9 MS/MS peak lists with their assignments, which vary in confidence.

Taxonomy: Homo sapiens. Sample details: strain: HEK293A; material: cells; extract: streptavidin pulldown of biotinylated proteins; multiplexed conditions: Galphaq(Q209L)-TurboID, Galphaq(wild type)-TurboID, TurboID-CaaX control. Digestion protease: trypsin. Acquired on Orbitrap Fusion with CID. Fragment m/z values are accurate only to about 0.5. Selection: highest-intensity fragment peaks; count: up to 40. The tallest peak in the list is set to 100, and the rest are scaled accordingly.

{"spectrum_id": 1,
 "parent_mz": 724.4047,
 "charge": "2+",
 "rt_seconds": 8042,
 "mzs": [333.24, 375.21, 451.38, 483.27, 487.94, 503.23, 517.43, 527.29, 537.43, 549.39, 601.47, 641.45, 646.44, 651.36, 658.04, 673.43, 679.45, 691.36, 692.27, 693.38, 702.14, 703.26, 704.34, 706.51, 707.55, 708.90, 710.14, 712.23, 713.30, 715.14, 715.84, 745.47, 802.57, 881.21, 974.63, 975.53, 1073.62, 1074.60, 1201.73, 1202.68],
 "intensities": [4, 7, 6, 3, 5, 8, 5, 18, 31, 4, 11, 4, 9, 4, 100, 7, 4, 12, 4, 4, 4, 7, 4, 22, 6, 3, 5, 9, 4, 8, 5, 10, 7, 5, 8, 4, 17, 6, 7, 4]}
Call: [+304.2071]-LVEVGGDVQLD
ID confidence: 0.99
Other candidates: none
Error: +4.0 ppm
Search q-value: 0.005
Protein's organism: Homo sapiens
Peaks accounted for: y3 at 375.21, b2 at 517.43, b3 or y6 at 646.44, y7 at 703.26, parent-18^2 at 715.14, b4 at 745.47, b5 at 802.57, b7 at 974.63, b7 M+1 at 975.53, b8 at 1073.62, b8 M+1 at 1074.60, b9 at 1201.73, b9 M+1 at 1202.68

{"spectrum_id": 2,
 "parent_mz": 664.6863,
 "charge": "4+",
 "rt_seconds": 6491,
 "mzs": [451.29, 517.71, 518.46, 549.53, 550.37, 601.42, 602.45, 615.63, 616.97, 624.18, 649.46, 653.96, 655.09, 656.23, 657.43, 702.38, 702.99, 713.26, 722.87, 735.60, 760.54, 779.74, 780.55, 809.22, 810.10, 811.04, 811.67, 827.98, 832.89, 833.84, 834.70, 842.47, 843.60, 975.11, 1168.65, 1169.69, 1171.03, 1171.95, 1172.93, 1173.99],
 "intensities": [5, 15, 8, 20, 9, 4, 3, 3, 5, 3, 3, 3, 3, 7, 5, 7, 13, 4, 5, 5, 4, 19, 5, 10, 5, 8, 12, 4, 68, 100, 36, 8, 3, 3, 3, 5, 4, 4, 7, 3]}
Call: [+304.2071]-AIIK[+304.2071]PVIVDK[+304.2071]DVK[+304.2071] with an M+1 precursor
ID confidence: 0.99
Other candidates: none
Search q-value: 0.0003
Protein's organism: Homo sapiens
Peaks accounted for: y1 at 451.29, b4^2 at 517.71, y4^2 at 549.53, b9^2 at 779.74, y9^2 at 811.04

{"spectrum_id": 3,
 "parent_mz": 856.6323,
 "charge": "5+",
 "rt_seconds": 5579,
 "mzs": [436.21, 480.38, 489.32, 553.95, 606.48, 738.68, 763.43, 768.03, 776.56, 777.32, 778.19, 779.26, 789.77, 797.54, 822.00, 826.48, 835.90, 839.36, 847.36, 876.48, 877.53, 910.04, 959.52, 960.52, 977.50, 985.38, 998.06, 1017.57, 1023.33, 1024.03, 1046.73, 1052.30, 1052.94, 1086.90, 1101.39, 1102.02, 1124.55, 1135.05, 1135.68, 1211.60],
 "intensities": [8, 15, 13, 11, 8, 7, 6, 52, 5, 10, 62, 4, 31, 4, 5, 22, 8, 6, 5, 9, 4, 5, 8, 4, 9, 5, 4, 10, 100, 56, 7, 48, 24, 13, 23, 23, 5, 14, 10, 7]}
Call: [+304.2071]-MPEDVTFSPQDETQTANHK[+304.2071]PEEHPEENTK[+304.2071] with an M+1 precursor
ID confidence: 0.50
Other candidates: [+304.2071]-MPEDVTFSPQDETQTAN[+0.9840]HK[+304.2071]PEEHPEENTK[+304.2071] (0.25); [+304.2071]-MPEDVTFSPQDETQTANHK[+304.2071]PEEHPEEN[+0.9840]TK[+304.2071] (0.15)
Protein's organism: Homo sapiens
Peaks accounted for (best match): b1 at 436.21, b6^2 at 489.32, b4 at 777.32, b5 at 876.48, b5 M+1 at 877.53, y18^3 at 910.04, b6-18 at 959.52, b6-18 M+1 at 960.52, b6 at 977.50, y21^3 at 1023.33, y22^3 at 1052.30, b23^3 at 1086.90, y23^3 at 1101.39, b7 at 1124.55, y14^2 or y24^3 at 1135.05, b8 at 1211.60

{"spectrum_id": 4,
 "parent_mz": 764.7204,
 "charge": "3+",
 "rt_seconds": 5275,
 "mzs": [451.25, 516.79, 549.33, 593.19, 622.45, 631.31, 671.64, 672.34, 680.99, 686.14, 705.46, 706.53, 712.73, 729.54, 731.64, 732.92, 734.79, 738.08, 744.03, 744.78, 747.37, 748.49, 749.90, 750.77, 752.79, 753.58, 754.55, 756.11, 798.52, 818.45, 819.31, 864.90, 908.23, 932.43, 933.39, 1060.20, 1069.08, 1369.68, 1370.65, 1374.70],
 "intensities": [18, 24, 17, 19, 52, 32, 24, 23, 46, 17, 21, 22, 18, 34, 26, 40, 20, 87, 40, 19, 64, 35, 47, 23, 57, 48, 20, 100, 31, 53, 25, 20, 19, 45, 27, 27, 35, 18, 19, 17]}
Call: [+304.2071]-HYTGPGDQTVNPQN[+0.9840]GFVR
ID confidence: 0.65
Other candidates: none
Peaks accounted for: y5 at 593.19, b9^2 or y11^2 at 631.31, b10^2 at 680.99, b3 at 706.53, b11^2 at 738.08, y7 at 818.45, y7 M+1 at 819.31, b14^2 at 908.23, y8 at 932.43, y8 M+1 at 933.39

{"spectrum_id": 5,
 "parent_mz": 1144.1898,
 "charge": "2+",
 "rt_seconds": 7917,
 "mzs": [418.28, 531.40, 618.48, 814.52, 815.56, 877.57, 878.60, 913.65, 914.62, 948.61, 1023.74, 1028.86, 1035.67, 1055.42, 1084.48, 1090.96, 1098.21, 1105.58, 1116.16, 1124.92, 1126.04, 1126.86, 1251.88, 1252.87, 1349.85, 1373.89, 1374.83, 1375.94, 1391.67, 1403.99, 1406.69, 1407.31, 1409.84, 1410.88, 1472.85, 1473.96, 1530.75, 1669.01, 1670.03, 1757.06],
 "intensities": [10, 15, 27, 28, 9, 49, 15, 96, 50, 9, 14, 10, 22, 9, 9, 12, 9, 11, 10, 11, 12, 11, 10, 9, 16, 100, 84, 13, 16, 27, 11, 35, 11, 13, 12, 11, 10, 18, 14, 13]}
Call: [+304.2071]-LLSPVVPQISAPQSNK[+304.2071] with an M+1 precursor
ID confidence: 0.90
Other candidates: none
Protein's organism: Homo sapiens
Peaks accounted for: b1 at 418.28, b2 at 531.40, b3 at 618.48, b5 at 814.52, b5 M+1 at 815.56, y5 at 877.57, y5 M+1 at 878.60, b6 at 913.65, b6 M+1 at 914.62, y6 at 948.61, y7 at 1035.67, b9 at 1251.88, b9 M+1 at 1252.87, y10 at 1373.89, y10 M+1 at 1374.83, b11 at 1409.84, y11 at 1472.85, y11 M+1 at 1473.96, y13 at 1669.01, y13 M+1 at 1670.03

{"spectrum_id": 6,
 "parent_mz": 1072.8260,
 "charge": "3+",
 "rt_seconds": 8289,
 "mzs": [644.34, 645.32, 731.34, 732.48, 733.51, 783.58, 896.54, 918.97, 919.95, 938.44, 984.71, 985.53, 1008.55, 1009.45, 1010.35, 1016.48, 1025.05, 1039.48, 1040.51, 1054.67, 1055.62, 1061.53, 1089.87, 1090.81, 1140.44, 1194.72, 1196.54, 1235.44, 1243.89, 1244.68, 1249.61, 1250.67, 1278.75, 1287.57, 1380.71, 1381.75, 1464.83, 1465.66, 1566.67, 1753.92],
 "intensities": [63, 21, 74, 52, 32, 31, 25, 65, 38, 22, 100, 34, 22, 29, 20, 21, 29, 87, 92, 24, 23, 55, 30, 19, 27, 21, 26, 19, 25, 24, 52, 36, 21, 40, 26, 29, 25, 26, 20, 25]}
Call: no reliable match

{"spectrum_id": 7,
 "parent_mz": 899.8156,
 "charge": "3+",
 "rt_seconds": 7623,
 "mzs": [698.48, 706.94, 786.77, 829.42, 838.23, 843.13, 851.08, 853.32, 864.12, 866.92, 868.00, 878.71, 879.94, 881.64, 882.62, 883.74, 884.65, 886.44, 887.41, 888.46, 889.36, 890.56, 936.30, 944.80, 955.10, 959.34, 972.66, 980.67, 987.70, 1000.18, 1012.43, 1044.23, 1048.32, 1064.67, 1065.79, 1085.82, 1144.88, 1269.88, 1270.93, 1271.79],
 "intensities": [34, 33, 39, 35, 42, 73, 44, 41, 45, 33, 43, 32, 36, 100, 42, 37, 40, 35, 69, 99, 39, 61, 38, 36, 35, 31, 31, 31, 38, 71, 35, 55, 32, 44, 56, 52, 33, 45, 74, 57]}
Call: none found

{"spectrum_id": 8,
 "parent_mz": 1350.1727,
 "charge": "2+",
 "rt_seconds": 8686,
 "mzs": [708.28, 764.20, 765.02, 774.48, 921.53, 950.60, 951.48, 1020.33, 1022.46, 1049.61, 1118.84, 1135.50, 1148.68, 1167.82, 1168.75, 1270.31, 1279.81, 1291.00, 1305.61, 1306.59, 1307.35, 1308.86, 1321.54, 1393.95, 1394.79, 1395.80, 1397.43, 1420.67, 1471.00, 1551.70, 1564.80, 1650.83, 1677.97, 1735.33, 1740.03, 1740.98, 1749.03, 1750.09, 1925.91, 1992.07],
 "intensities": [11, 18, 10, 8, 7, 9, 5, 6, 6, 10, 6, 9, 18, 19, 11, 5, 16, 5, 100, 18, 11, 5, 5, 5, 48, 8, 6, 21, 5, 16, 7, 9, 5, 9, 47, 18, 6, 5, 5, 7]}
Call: [+304.2071]-VEQLFQVMN[+0.9840]GILAQDSAC[+57.0215]SQR
ID confidence: 0.98
Other candidates: none
Error: -2.6 ppm
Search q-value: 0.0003
Protein's organism: Homo sapiens
Peaks accounted for: y6 at 708.28, b4 at 774.48, b5 at 921.53, y9 at 1022.46, b6 at 1049.61, y10 at 1135.50, b7 at 1148.68, b8 at 1279.81, y12 at 1305.61, y12 M+1 at 1306.59, b9 at 1394.79, b9 M+1 at 1395.80, y13 at 1420.67, y14 at 1551.70, b11 at 1564.80, y15 at 1650.83, b12 at 1677.97, b13 at 1749.03, b13 M+1 at 1750.09, y17 at 1925.91, b15 at 1992.07

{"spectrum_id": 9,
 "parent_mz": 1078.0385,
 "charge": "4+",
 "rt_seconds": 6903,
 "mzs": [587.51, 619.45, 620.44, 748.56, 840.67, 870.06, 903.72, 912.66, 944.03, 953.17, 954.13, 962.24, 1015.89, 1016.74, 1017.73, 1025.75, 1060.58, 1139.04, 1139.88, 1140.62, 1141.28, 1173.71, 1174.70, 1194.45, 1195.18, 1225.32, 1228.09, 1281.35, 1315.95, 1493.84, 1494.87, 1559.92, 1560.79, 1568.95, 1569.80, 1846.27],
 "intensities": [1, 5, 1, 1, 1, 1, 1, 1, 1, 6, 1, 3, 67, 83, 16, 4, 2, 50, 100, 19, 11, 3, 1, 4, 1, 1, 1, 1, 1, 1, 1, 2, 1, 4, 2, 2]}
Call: TEEQK[+304.2071]TEVEETAGSVPAEELVEMDAEPQEAEPAK[+304.2071]
ID confidence: 0.60
Other candidates: none
Peaks accounted for: y3 at 619.45, y3 M+1 at 620.44, b15-18^2 at 953.17, b15^2 at 962.24, y8 at 1173.71, y8 M+1 at 1174.70, y19^2 at 1194.45, b26^2 at 1568.95